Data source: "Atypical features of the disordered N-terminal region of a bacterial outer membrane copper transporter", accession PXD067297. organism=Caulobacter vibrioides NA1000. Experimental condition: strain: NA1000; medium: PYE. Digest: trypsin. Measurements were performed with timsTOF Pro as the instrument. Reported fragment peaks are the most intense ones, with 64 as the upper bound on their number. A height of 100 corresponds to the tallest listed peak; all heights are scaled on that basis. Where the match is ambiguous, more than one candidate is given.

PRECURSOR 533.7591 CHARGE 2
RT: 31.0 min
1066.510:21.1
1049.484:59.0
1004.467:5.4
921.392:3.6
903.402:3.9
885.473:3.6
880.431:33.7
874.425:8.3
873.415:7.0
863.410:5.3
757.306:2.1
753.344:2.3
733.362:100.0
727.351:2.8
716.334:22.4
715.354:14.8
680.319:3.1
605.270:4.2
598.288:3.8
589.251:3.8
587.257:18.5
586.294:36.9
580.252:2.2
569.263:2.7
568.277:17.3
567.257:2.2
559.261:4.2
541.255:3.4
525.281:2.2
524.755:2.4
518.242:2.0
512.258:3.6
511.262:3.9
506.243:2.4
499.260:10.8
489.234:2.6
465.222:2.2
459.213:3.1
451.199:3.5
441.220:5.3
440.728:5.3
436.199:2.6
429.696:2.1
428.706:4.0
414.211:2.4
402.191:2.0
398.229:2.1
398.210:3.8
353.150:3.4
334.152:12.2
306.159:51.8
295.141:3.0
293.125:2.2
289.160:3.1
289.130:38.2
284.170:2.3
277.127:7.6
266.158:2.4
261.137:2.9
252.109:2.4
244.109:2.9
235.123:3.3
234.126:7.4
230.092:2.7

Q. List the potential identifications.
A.
* WFFSTNHK (99%)

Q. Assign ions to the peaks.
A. 252.109 -> int. NH, 266.158 -> y2-H2O, 284.170 -> y2, 295.141 -> int. FF, 306.159 -> a2, 334.152 -> b2, 398.210 -> y3, 499.260 -> y4, 524.755 -> precursor-H2O++, 568.277 -> y5-H2O, 569.263 -> y5-NH3, 586.294 -> y5, 715.354 -> y6-H2O, 716.334 -> y6-NH3, 733.362 -> y6, 863.410 -> y7-NH3, 880.431 -> y7, 1066.510 -> precursor

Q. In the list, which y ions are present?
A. y2, y3, y4, y5, y6 and y7.

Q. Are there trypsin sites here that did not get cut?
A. Zero missed sites.